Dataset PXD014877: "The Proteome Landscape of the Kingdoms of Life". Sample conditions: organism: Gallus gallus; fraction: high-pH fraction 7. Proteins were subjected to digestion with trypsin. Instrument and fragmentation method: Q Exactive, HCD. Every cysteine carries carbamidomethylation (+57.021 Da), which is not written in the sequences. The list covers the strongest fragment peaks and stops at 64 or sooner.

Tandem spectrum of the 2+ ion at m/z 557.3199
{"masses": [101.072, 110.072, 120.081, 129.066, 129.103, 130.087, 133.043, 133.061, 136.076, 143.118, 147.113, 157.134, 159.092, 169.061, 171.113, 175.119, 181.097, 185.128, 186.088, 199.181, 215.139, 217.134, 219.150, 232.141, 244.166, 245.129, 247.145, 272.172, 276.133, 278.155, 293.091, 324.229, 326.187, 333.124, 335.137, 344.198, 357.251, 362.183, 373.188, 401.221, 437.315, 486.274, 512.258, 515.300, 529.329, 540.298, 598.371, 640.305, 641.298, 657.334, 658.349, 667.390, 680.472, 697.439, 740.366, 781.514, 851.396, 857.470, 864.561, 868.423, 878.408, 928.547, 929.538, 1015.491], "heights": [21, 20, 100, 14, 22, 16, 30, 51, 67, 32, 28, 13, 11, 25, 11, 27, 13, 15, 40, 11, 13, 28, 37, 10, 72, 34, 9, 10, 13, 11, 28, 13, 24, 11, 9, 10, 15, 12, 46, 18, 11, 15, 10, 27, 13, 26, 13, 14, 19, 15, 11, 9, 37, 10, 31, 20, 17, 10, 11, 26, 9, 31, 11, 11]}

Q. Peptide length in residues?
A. 10 amino acid residues.

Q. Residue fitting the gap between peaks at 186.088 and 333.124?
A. The gap comes to 147.036. The residue that fits is methionine (M) with oxidation, residue mass 147.035.

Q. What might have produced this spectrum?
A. GQM(ox)TPLLLPK
Est. probability: 99%
Also possible: none close

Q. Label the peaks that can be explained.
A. 101.07 [imm Q], 129.10 [y1-H2O], 130.09 [y1-NH3], 147.11 [y1], 169.06 [b2-NH3], 186.09 [b2], 244.17 [y2], 324.23 [internal PLL], 333.12 [b3], 357.25 [y3], 437.32 [internal PLLL], 680.47 [y6], 740.37 [b7-NH3], 781.51 [y7], 864.56 [y8-CH4SO], 928.55 [y8]
Probable second peptide in the scan: VFQVEYAMK [z=2] - 247.15 [b2], 278.16 [y2], 512.26 [y4], 641.30 [y5], 868.42 [y7], 1015.49 [y8]